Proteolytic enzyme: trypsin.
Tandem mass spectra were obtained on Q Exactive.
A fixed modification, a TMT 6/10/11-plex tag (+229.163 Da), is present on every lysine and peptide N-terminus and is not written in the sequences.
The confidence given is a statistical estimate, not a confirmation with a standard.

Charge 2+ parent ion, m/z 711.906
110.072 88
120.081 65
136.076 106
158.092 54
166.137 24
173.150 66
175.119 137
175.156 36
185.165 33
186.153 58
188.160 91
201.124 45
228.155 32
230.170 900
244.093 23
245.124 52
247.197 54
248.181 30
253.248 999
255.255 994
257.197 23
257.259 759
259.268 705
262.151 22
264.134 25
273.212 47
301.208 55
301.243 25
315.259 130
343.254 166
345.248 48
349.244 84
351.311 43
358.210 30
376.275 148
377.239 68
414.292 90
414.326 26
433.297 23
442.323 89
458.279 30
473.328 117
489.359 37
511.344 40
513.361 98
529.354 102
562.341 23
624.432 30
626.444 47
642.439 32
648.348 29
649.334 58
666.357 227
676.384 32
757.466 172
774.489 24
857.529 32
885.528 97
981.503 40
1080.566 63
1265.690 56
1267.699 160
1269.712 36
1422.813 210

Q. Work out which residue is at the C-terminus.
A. R, arginine.

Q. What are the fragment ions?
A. 175.119 y1+; 262.151 y2+; 666.357 y5+; 981.503 y8+; 1080.566 y9+; 343.254 b1+; 442.323 b2+; 529.354 b3+; 642.439 b4+; 757.466 b5+; 885.528 b6+; 158.092 y1-NH3+; 245.124 y2-NH3+; 358.210 y3-NH3+; 648.348 y5-H2O+; 649.334 y5-NH3+; 511.344 b3-H2O+; 624.432 b4-H2O+; 315.259 a1+; 414.326 a2+; 857.529 a6+; 1422.813 p+; 136.076 immonium Y; 230.170 cleaved tag

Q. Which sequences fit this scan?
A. LVSLDQYISR (confidence 0.90)

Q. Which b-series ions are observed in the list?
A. b1, b2, b3, b4, b5 and b6.

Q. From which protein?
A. Endoplasmin homolog (KIW84_060072, A0A9D4VYL1, Pisum sativum), residues 553 to 562 (shared; other genes: 2).

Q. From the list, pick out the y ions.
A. y1, y2, y5, y8 and y9.

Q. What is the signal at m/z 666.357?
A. The peak at m/z 666.357 is the ion y5+, which here means the last 5 residues (QYISR), charge 1+.